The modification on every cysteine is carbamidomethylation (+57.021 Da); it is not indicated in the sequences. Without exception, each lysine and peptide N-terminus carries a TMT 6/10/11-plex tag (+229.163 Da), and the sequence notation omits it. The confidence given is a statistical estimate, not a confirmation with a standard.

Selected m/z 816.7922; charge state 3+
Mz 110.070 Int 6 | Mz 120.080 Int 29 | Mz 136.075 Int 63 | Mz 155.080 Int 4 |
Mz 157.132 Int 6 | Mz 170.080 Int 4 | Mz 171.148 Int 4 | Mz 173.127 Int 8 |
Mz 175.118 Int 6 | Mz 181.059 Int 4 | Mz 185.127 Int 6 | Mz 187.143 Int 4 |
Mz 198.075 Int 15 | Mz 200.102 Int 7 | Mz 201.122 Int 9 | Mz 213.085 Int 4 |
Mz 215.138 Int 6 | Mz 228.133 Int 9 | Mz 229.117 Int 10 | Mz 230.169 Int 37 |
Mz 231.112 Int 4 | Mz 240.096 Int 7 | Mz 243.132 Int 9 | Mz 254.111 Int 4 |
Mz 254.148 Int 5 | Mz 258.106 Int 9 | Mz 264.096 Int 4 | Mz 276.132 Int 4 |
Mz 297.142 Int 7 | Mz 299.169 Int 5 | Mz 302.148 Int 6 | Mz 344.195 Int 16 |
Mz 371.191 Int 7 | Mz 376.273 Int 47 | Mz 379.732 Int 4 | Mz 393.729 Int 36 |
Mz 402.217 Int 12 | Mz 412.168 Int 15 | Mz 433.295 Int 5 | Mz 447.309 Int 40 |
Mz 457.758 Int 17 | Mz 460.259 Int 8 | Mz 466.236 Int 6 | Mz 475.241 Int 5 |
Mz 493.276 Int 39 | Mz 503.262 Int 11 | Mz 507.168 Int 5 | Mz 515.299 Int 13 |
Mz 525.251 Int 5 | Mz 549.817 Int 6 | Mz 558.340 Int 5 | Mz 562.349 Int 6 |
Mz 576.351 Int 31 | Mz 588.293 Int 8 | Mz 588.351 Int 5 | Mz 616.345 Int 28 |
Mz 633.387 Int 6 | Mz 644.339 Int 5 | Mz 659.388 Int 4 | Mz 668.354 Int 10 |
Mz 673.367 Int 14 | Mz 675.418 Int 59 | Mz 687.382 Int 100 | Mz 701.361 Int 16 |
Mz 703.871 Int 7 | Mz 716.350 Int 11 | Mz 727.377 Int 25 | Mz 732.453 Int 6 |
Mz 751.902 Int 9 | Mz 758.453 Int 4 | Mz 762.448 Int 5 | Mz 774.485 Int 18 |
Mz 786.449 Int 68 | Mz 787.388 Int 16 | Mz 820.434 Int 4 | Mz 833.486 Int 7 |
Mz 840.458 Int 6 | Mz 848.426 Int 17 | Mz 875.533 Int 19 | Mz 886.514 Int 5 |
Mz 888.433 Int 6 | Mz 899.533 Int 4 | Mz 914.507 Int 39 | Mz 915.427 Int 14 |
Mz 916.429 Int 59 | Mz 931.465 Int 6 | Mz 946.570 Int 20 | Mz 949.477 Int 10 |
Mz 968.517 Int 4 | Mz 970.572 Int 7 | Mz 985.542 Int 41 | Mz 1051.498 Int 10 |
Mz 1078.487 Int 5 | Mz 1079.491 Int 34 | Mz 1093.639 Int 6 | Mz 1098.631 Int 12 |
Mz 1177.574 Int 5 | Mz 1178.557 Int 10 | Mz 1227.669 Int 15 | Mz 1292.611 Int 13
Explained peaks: 376.273 y1 +K, 447.309 y2 +A, 576.351 y3 +E, 675.418 y4 +V, 774.485 y5 +V, 875.533 y6 +T, 946.570 y7 +A, 1093.639 y8 +F, 503.262 b3 +SGE, 616.345 b4 +L, 687.382 b5 +A, 786.449 b6 +V, 914.507 b7 +Q, 985.542 b8 +A, 1098.631 b9 +L, 1227.669 b10 +E, 558.340 y3-H2O, 968.517 b8-NH3, 588.351 a4, 659.388 a5, 758.453 a6, 886.514 a7, 157.132 int(LA-CO), 173.127 int(TV-CO), 185.127 int(LA), 200.102 int(QA), 201.122 int(TV), 215.138 int(EL-CO), 228.133 int(VQ), 229.117 int(VE), 240.096 int(EQ-H2O), 243.132 int(EL), 258.106 int(EQ), 276.132 int(QF), 299.169 int(AVQ), 371.191 int(LEQ), 120.080 immonium F, 230.169 tag ion
Best hit: SGELAVQALEQFATVVEAK
Confidence in the match: 99%
PTMs: only the fixed ones; Molecular formula: C104[13C]8H184N24[15N]2O34; Monoisotopic mass: 2447.3677 Da; Precursor mass error: -5.3 ppm; Share of listed intensity explained: 52%; Bonds covered: 16 of 18; Neutral mass: 2447.355 Da

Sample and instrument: The enzyme used for digestion was trypsin. Fragmentation technique: HCD.